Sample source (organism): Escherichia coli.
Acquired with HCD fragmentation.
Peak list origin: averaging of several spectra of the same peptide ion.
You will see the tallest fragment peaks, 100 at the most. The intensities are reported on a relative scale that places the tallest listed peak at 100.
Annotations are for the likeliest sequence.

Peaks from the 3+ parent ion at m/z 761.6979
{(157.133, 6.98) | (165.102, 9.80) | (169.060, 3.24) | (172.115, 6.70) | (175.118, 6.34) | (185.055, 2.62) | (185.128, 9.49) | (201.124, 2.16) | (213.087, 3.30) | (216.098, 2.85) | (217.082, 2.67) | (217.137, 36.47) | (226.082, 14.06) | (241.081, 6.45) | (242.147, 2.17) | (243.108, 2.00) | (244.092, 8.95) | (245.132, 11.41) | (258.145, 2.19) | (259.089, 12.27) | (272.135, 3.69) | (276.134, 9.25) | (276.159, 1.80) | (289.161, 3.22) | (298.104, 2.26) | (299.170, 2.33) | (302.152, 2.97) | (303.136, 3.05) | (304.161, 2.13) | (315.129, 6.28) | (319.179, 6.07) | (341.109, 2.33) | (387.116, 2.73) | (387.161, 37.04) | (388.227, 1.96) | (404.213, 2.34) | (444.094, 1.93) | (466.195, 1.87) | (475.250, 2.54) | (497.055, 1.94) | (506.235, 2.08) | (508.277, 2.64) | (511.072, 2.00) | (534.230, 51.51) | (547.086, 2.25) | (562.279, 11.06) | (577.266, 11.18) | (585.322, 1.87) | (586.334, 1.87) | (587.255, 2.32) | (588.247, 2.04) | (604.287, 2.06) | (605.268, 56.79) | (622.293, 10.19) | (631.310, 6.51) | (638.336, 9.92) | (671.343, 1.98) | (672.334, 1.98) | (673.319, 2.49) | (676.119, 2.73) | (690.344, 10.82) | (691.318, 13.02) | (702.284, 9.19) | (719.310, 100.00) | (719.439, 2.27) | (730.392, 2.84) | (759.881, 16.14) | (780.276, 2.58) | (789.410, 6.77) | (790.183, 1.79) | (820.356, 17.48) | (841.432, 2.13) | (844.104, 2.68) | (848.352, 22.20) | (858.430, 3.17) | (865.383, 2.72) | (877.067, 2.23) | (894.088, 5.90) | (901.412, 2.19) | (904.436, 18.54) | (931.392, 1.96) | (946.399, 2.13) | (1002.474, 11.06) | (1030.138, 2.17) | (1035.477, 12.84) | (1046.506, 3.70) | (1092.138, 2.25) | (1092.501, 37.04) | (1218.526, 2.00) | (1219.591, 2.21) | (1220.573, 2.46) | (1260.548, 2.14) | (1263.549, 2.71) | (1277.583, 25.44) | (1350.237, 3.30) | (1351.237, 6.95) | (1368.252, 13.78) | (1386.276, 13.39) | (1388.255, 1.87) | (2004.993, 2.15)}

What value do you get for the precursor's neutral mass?
The neutral mass is 2282.072 Da, from (m/z − 1.00728) × 3.

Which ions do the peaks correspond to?
* 258.145 = y2-H2O+
* 276.159 = y2+
* 404.213 = y3+
* 475.250 = y4+
* 562.279 = y5+
* 672.334 = y6-H2O+
* 673.319 = y6-NH3+
* 690.344 = y6+
* 789.410 = y7+
* 904.436 = y8+
* 1035.477 = y9+
* 1046.506 = b9-NH3+
* 1092.501 = y10+
* 1220.573 = y11+
* 1260.548 = y12-NH3+
* 1277.583 = y12+

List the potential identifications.
1. NRRFGMMLGQGMDVQSAQEK, probability 0.99

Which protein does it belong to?
Glycerol-3-phosphate dehydrogenase [NAD(P)+] (gpsA, P0A6S7), residues 260 to 279.